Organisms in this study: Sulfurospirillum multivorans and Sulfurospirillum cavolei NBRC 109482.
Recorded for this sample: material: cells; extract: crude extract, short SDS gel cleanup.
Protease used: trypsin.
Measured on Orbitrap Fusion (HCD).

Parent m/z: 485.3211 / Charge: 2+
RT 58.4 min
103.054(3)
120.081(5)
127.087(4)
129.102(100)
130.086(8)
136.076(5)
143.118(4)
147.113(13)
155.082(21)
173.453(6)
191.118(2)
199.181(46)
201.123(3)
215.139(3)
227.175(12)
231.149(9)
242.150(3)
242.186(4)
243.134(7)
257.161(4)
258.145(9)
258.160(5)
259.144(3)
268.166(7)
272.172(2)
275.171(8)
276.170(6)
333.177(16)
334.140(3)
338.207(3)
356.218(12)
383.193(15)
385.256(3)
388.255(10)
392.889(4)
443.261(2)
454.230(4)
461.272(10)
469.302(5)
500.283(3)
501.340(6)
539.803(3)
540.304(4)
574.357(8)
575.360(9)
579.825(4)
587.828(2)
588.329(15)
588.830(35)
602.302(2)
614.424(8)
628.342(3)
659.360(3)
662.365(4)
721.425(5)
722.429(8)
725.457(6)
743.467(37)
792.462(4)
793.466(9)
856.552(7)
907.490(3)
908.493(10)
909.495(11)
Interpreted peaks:
129.102,y1-H2O+
199.181,a2+
743.467,y6+
147.113,y1+
227.175,b2+
356.218,b3+
388.255,y3+
258.145,y2-NH3+
130.086,y1-NH3+
614.424,y5+
275.171,y2+
856.552,y7+
501.340,y4+
725.457,y6-H2O+
469.302,b4+
257.161,y2-H2O+
338.207,b3-H2O+
Matches:
  LIELLLQK (0.99)
Modified residues: none; Formula: C46H84N10O12; Theoretical neutral mass: 968.6270 Da; Intensity explained: 49%; Backbone bonds with an ion: 7 of 7; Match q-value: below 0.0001; Protein: Two-component response regulator (SMUL_0621, A0AA86AJW8)
Probable co-eluting peptide: KFPGLDAFLKGEK (3+, m/z 483.94): b2+ 276.170, y3+ 333.177, y4+ 461.272, y5+ 574.357, y6+ 721.425, y7+ 792.462, y8+ 907.490